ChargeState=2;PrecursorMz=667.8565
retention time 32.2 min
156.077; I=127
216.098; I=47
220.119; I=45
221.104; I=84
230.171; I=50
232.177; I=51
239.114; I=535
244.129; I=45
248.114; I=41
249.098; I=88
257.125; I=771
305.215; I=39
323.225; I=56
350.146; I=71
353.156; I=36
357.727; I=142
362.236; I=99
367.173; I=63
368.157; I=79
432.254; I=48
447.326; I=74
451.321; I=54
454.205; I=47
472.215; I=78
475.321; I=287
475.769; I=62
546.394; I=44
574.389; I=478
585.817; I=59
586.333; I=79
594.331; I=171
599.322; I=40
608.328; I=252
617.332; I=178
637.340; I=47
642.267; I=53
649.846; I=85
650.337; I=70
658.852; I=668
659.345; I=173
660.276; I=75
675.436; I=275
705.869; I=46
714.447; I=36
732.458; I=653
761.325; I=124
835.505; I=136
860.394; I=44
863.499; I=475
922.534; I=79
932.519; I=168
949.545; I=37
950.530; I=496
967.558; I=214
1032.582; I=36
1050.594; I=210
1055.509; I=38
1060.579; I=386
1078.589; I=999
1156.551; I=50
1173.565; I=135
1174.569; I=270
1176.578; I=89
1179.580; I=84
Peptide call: [TMTpro]-GLVTGMSQHT
Match confidence: 99%
Calculated mass: 1333.6985 Da
Error: -0.0 ppm
Bond coverage: 9 of 9
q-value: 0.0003
Protein's organism: Mus musculus
Precursor neutral mass: 1333.698 Da
Peaks accounted for: 216.098 int. SQ; 239.114 y2-H2O; 257.125 y2; 305.215 intact tag; 353.156 int. SQH; 362.236 b1; 367.173 y3-H2O; 368.157 y3-NH3; 447.326 a2; 454.205 y4-H2O; 472.215 y4; 475.321 b2; 546.394 a3; 574.389 b3; 599.322 b9-H2O(2+); 608.328 b9(2+); 642.267 y6-H2O; 658.852 precursor-H2O(2+); 659.345 precursor-NH3(2+); 660.276 y6; 675.436 b4; 714.447 b5-H2O; 732.458 b5; 761.325 y7; 835.505 a6; 860.394 y8; 863.499 b6; 922.534 a7; 932.519 b7-H2O; 950.530 b7; 1050.594 a8; 1060.579 b8-H2O; 1078.589 b8

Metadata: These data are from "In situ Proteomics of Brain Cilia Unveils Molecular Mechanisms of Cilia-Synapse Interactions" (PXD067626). This sample is of Mus musculus origin. Experimental condition: extract: streptavidin-enriched biotinylated proteins; fraction: fraction 7. The proteins underwent trypsin digestion. The technique used to fragment the peptides was HCD.